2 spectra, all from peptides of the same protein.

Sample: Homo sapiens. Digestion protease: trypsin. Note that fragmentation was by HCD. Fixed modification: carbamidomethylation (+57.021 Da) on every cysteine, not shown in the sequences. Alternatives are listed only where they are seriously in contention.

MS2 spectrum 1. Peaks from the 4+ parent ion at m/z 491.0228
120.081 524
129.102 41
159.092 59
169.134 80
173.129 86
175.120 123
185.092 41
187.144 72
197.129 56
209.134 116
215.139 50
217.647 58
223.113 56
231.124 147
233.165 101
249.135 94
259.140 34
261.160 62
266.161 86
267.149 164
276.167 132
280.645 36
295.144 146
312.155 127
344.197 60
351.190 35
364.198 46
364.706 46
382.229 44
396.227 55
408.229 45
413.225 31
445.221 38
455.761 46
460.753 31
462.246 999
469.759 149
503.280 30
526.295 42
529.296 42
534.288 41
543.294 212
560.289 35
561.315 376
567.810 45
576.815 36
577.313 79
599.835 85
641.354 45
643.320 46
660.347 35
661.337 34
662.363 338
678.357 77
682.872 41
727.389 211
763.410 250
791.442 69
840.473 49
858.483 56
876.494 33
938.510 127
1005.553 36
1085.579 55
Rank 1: KHPVDTLFFLTTVWTR - 99%
Assigned peaks:
120.081 524 Imm-F
129.102 41 unassigned
159.092 59 Imm-W
169.134 80 internal-PV-CO
173.129 86 unassigned
175.120 123 y1
185.092 41 unassigned
187.144 72 internal-TL-CO
197.129 56 internal-PV
209.134 116 unassigned
215.139 50 internal-TL
217.647 58 unassigned
223.113 56 y3-NH3(2+)
231.124 147 unassigned
233.165 101 internal-LF-CO
249.135 94 b2-NH3
259.140 34 y2-NH3
261.160 62 internal-LF
266.161 86 b2
267.149 164 internal-FF-CO
276.167 132 y2
280.645 36 b5-NH3(2+)
295.144 146 internal-FF
312.155 127 internal-PVD
344.197 60 unassigned
351.190 35 unassigned
364.198 46 unassigned
364.706 46 unassigned
382.229 44 unassigned
396.227 55 b7(2+)
408.229 45 internal-LFF
413.225 31 unassigned
445.221 38 y3-NH3
455.761 46 unassigned
460.753 31 b8-H2O(2+)
462.246 999 y3
469.759 149 b8(2+)
503.280 30 y8-H2O(2+)
526.295 42 unassigned
529.296 42 unassigned
534.288 41 b9-H2O(2+)
543.294 212 b9(2+)
560.289 35 unassigned
561.315 376 y4
567.810 45 unassigned
576.815 36 y9-H2O(2+)
577.313 79 b5
599.835 85 b10(2+)
641.354 45 b11-H2O(2+)
643.320 46 unassigned
660.347 35 b6-H2O
661.337 34 b6-NH3
662.363 338 y5
678.357 77 b6
682.872 41 unassigned
727.389 211 unassigned
763.410 250 y6
791.442 69 b7
840.473 49 unassigned
858.483 56 y7-H2O
876.494 33 y7
938.510 127 b8
1005.553 36 y8-H2O
1085.579 55 b9

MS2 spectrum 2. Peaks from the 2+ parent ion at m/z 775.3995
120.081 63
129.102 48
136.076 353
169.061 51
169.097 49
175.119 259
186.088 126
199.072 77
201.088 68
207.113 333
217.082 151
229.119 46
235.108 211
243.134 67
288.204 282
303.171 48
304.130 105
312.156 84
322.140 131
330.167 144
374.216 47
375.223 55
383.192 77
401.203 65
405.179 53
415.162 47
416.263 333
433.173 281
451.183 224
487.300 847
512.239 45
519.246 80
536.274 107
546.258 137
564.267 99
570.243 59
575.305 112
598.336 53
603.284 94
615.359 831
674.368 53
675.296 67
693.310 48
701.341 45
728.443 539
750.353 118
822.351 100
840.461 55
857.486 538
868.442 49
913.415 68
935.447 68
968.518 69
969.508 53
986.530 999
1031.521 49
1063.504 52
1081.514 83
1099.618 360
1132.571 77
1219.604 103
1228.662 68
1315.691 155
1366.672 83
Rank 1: AYSEIEQ[Deamidated]LQAQIR - 99%
Assigned peaks:
120.081 63 unassigned
129.102 48 unassigned
136.076 353 Imm-Y
169.061 51 unassigned
169.097 49 unassigned
175.119 259 y1
186.088 126 unassigned
199.072 77 internal-SE-H2O
201.088 68 unassigned
207.113 333 a2
217.082 151 internal-SE
229.119 46 unassigned
235.108 211 b2
243.134 67 internal-EI
288.204 282 y2
303.171 48 unassigned
304.130 105 b3-H2O
312.156 84 internal-SEI-H2O
322.140 131 b3
330.167 144 internal-SEI
374.216 47 unassigned
375.223 55 unassigned
383.192 77 unassigned
401.203 65 unassigned
405.179 53 unassigned
415.162 47 unassigned
416.263 333 y3
433.173 281 b4-H2O
451.183 224 b4
487.300 847 y4
512.239 45 unassigned
519.246 80 unassigned
536.274 107 a5
546.258 137 b5-H2O
564.267 99 b5
570.243 59 unassigned
575.305 112 unassigned
598.336 53 y5-NH3
603.284 94 unassigned
615.359 831 y5
674.368 53 unassigned
675.296 67 b6-H2O
693.310 48 b6
701.341 45 unassigned
728.443 539 y6
750.353 118 unassigned
822.351 100 b7
840.461 55 y7-NH3
857.486 538 y7
868.442 49 unassigned
913.415 68 unassigned
935.447 68 b8
968.518 69 y8-H2O
969.508 53 y8-NH3
986.530 999 y8
1031.521 49 unassigned
1063.504 52 b9
1081.514 83 unassigned
1099.618 360 y9
1132.571 77 unassigned
1219.604 103 unassigned
1228.662 68 y10
1315.691 155 y11
1366.672 83 unassigned

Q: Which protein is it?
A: Chondroitin sulfate glucuronyltransferase (CHPF2, Q9P2E5).

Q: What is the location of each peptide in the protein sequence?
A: AYSEIEQLQAQIR (329-341), KHPVDTLFFLTTVWTR (583-598).

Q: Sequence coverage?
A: 4% of the protein: 29 of 772 residues.